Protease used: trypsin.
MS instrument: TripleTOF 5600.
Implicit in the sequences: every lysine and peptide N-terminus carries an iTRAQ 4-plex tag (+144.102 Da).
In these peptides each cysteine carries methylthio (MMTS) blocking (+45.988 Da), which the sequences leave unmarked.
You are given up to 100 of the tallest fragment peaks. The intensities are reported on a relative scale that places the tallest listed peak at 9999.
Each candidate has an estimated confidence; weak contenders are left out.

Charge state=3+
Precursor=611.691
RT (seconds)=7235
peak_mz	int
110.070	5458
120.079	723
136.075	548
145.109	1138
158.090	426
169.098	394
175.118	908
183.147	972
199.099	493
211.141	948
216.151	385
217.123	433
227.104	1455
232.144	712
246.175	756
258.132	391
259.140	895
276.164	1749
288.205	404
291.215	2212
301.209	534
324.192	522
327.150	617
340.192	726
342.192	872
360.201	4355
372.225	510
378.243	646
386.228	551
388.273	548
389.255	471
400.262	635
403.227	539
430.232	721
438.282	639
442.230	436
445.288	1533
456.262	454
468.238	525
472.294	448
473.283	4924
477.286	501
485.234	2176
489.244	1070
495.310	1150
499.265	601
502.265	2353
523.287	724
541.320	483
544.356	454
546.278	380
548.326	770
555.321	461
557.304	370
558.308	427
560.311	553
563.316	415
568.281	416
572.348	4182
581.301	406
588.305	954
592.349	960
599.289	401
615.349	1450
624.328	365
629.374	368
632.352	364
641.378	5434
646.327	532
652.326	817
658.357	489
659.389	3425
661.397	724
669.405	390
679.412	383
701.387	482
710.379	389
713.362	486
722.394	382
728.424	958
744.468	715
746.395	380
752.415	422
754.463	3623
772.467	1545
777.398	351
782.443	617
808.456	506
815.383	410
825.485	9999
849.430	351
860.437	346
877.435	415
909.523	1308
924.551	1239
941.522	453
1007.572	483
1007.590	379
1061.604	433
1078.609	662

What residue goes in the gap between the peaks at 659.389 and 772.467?
The step is 113.078; leucine or isoleucine (L/I) has residue mass 113.084 and matches it.

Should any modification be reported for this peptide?
No, nothing to report.

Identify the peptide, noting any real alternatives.
SQIVSLHVPLLPETR - 0.99

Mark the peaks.
110.07,H immonium
145.11,cleaved tag
158.09,y1-NH3
175.12,y1
227.10,internal PE
232.14,b1
259.14,y2-NH3
276.16,y2
342.19,b2-H2O
360.20,b2
445.29,a3
456.26,b3-NH3
473.28,b3
485.23,y4-NH3
502.27,y4
544.36,a4
555.32,b4-NH3
572.35,b4
615.35,y5
641.38,b5-H2O
659.39,b5
728.42,y6
744.47,a6
754.46,b6-H2O
772.47,b6
808.46,y7-NH3
825.49,y7
909.52,b7
924.55,y8
1061.60,y9